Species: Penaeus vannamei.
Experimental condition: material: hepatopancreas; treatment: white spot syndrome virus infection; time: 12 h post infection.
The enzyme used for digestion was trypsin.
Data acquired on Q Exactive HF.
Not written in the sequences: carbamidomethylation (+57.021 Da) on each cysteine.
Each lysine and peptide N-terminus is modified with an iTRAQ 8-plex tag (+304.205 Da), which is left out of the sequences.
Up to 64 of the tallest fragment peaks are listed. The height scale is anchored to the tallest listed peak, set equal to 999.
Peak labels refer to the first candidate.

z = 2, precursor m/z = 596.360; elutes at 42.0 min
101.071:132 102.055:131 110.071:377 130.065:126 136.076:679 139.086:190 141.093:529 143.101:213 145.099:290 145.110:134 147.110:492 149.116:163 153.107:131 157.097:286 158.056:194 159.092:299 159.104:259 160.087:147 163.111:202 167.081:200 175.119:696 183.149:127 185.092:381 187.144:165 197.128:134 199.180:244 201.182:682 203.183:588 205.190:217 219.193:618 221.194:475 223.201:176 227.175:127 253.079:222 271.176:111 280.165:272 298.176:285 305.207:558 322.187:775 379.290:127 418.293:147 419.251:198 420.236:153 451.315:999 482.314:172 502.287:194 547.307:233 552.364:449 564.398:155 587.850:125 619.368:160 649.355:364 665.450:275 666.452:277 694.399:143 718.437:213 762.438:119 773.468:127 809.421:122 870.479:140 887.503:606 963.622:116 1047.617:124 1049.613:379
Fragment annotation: no assignments
Interpretation: no reliable match